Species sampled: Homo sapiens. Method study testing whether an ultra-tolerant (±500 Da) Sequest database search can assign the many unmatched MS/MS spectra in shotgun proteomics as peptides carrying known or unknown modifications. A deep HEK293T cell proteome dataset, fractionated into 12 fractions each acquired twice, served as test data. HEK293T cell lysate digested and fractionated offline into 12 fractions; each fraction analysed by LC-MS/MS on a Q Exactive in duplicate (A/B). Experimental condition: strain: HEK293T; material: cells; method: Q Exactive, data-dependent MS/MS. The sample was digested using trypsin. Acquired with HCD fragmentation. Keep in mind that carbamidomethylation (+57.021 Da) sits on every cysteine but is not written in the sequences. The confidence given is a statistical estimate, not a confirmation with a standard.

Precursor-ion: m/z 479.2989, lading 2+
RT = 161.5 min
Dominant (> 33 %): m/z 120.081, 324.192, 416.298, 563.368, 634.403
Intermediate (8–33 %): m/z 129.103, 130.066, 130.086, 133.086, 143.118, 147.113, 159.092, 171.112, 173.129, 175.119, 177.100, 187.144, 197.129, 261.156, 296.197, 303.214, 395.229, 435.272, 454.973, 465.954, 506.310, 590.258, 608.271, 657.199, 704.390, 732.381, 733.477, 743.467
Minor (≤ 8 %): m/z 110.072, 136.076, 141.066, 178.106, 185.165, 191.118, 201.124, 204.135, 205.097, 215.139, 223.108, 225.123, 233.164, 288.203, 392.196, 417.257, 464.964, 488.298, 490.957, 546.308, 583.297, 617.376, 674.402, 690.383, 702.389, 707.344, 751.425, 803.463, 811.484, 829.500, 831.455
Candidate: [Gln->pyro-Glu]-QLVAFIRK 99%
Modifications: cyclisation to pyroglutamate on the N-terminus
Calculated mass: 956.5807 Da
Explained intensity: 58%
Cleavages seen: 6 of 7
Order not fixed by the main ion series: Q1-L2
Fragment annotation:
147.113 y1
303.214 y2
416.298 y3
563.368 y4
634.403 y5
733.477 y6
225.123 b2
324.192 b3
395.229 b4
811.484 b7
129.103 y1-H2O
130.086 y1-NH3
617.376 y5-NH3
197.129 a2
296.197 a3
143.118 int. VA-CO
171.112 int. VA
488.298 int. AFIR
120.081 imm. F